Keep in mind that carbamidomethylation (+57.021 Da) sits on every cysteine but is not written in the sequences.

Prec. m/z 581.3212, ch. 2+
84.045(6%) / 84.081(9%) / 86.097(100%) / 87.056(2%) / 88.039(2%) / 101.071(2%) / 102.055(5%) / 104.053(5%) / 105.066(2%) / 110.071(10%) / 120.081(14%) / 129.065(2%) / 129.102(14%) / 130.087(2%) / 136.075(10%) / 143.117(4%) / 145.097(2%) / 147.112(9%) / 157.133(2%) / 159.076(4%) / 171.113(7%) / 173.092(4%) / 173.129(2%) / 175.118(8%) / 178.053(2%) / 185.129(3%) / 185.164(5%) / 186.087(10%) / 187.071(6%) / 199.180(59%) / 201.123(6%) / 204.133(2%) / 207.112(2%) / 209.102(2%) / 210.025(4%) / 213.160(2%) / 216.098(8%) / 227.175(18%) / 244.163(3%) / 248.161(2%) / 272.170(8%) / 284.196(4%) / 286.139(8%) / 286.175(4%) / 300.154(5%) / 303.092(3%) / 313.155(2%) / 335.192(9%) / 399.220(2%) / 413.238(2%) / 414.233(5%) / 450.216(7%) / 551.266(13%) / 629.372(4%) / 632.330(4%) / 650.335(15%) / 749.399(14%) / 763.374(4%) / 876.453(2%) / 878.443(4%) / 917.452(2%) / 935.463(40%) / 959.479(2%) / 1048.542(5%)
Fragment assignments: y1 +K at 147.112 | y2 +T at 248.161 | y3 +S at 335.192 | y4 +D at 450.216 | y5 +T at 551.266 | y6 +V at 650.335 | y7 +V at 749.399 | y8 +E at 878.443 | y9 +G at 935.463 | y10 +L at 1048.542 | b2 +LL at 227.175 | b3 +G at 284.196 | b4 +E at 413.238 | y1-H2O at 129.102 | y1-NH3 at 130.087 | y6-H2O at 632.330 | y9-H2O at 917.452 | a2 at 199.180 | int. LG-CO at 143.117 | int. GE-CO at 159.076 | int. LG at 171.113 | int. VT-CO at 173.129 | int. GE at 187.071 | int. VT at 201.123 | int. GEV at 286.139 | int. LGE at 300.154 | int. LGEV at 399.220 | imm E-H2O at 84.045 | imm K-NH3 at 84.081 | imm L/I at 86.097 | imm D at 88.039 | imm E at 102.055
First choice: LLGEVVTDSTK (confidence 99%)
Mods: none; Chemical formula: C50H88N12O19; Monoisotopic mass: 1160.6289 Da; Error: -0.9 ppm; Matched intensity: 74%; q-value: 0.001; Observed mass: 1160.628 Da

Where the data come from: Sample details: organism: human gut metagenome; material: feces; clinical group: healthy; extract: protein fraction from sequential DNA/RNA/protein extraction, in-gel tryptic digest. The peptides result from digestion with trypsin. Instrument = Q Exactive HF.